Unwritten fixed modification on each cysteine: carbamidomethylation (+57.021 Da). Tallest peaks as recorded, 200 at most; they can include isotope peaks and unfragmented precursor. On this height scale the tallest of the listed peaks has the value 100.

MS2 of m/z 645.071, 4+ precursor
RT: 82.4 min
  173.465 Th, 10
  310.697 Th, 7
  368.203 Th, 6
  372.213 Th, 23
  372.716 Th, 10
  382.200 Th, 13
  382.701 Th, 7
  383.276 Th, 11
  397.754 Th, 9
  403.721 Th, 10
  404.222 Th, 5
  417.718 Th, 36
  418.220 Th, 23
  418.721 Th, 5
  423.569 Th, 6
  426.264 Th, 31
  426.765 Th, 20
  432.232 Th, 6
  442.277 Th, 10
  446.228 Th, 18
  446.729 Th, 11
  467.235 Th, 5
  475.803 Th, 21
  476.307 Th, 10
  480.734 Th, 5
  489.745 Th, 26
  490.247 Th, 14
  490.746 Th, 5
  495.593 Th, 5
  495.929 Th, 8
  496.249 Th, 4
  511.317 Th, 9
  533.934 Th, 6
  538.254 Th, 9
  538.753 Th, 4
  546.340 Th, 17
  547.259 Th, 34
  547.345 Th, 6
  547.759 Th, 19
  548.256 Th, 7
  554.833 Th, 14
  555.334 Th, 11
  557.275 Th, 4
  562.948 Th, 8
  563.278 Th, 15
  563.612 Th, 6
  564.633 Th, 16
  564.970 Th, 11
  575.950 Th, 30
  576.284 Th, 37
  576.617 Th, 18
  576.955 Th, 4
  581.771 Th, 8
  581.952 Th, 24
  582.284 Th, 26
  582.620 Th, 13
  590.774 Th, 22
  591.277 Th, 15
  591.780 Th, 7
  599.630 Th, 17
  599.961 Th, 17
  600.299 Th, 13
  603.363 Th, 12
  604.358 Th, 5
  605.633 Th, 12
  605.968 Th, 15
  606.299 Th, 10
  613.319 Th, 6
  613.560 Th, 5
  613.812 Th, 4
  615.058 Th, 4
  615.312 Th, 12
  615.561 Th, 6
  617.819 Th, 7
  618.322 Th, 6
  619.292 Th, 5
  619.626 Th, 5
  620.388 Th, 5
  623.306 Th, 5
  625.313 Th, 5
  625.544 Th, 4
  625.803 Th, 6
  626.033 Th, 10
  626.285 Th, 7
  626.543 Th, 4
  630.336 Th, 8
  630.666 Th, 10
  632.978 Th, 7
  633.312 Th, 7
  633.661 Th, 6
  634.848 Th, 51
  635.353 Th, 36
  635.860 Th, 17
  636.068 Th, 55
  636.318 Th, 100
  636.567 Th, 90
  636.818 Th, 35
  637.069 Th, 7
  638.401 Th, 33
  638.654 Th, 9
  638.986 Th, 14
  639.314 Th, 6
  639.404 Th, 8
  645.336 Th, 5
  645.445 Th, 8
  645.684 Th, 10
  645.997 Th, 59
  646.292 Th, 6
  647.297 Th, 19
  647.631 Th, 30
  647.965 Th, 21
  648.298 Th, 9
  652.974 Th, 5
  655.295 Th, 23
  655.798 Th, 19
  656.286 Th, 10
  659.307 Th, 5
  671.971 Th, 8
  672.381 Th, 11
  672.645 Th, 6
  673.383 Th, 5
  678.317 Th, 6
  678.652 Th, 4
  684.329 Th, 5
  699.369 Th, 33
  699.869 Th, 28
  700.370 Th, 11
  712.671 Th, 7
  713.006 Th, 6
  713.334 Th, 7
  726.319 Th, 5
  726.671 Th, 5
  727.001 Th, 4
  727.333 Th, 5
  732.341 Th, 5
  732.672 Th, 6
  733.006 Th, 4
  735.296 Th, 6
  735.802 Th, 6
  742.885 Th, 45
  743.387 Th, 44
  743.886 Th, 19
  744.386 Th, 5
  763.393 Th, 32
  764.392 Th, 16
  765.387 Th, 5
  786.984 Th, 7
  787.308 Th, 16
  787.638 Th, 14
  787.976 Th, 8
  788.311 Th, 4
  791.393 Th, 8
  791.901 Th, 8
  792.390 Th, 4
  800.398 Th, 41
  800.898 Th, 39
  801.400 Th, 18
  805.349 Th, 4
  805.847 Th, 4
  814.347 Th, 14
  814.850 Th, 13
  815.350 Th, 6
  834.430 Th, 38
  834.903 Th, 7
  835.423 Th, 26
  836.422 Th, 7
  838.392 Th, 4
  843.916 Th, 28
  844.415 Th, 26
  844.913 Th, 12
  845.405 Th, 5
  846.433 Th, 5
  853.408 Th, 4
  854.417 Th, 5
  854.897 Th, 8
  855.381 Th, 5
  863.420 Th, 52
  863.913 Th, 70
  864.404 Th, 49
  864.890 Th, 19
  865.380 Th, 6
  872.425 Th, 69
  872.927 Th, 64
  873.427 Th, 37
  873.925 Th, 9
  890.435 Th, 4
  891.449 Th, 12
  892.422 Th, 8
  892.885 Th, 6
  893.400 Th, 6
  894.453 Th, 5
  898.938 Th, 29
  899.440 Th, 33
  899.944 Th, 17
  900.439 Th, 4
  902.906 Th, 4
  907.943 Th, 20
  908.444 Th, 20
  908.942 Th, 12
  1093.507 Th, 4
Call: RLLYGCAGSDSECSAVGRPVPLGR (0.99)
Molecular formula: C107H177N35O35S2
Theoretical neutral mass: 2576.2588 Da
Share of listed intensity explained: 62%
Cleavages seen: 17 of 23
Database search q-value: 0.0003
Source protein: Dapper homolog 3 (Dact3, Q0PHV7)
Protein positions: 488-511
Organism: Mus musculus
Neutral mass: 2576.255 Da
Order not fixed by the main ion series: R1-L3, P19-V20, P21-R24
Assigned peaks: 863.913 = y17-17(2+) | 872.425 = y17(2+) | 872.927 = y17(2+)+i | 863.420 = y17-18(2+) | 634.848 = y12(2+) | 742.885 = y14(2+) | 743.387 = y14(2+)+i | 800.398 = y15(2+) | 800.898 = y15(2+)+i | 834.430 = b7 | 873.427 = y17(2+)+2i | 635.353 = y12(2+)+i | 417.718 = b7(2+) | 547.259 = b10(2+) | 899.440 = y18-18(2+)+i | 699.369 = y13(2+) | 638.401 = y6 | 763.393 = b6 | 426.264 = y8(2+) | 647.631 = b18(3+)+i | 898.938 = y18-18(2+) | 699.869 = y13(2+)+i | 843.916 = y16(2+) | 582.284 = y17(3+)+i | 489.745 = b9(2+) | 844.415 = y16(2+)+i | 581.952 = y17(3+) | 655.295 = b12(2+) | 418.220 = b7(2+)+i | 590.774 = b11(2+) | 475.803 = y9(2+) | 647.965 = b18(3+)+2i | 907.943 = y18(2+) | 908.444 = y18(2+)+i | 426.765 = y8(2+)+i | 547.759 = b10(2+)+i | 743.886 = y14(2+)+2i | 647.297 = b18(3+) | 655.798 = b12(2+)+i | 446.228 = b8(2+) | 801.400 = y15(2+)+2i | 635.860 = y12(2+)+2i | 546.340 = b4 | 899.944 = y18-18(2+)+2i | 764.392 = b6+i | 605.968 = y18(3+)+i | 563.278 = y16(3+)+i | 591.277 = b11(2+)+i | 814.347 = b15(2+) | 490.247 = b9(2+)+i | 554.833 = y11(2+) | 382.200 = b6(2+) | 582.620 = y17(3+)+2i | 814.850 = b15(2+)+i | 605.633 = y18(3+) | 844.913 = y16(2+)+2i | 908.942 = y18(2+)+2i | 603.363 = b5 | 891.449 = b8 | 700.370 = y13(2+)+2i | 383.276 = b3 | 555.334 = y11(2+)+i | 446.729 = b8(2+)+i | 476.307 = y9(2+)+i | 442.277 = y4 | 606.299 = y18(3+)+2i | 538.254 = b10-18(2+) | 648.298 = b18(3+)+3i | 397.754 = y7(2+) | 511.317 = y10(2+) | 873.925 = y17(2+)+3i | 791.901 = y15-18(2+)+i | 791.393 = y15-18(2+) | 562.948 = y16(3+) | 495.929 = y14(3+)+i | 581.771 = b11-18(2+) | 382.701 = b6(2+)+i | 591.780 = b11(2+)+2i | 713.334 = b20(3+)+2i | 834.903 = y16-18(2+) | 548.256 = b10(2+)+2i | 712.671 = b20(3+) | 533.934 = y15(3+) | 563.612 = y16(3+)+2i | 815.350 = b15(2+)+2i | 713.006 = b20(3+)+i | 547.345 = b4+i | 732.672 = y21(3+)+i | 423.569 = y12(3+) | 418.721 = b7(2+)+2i | 732.341 = y21(3+) | 495.593 = y14(3+) | 490.746 = b9(2+)+2i | 744.386 = y14(2+)+3i | 538.753 = b10-18(2+)+i | 733.006 = y21(3+)+2i | 1093.507 = b10 | 900.439 = y18-18(2+)+3i

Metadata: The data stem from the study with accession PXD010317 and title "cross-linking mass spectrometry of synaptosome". Organism(s): Mus musculus. Sample details: run type: fraction series; strain: C57BL/6; material: hippocampus; extract: synaptosome fraction; treatment: DSSO cross-linking; fraction: SCX fraction 19. The proteins underwent trypsin digestion. Data were collected with CID fragmentation on LTQ Orbitrap Elite.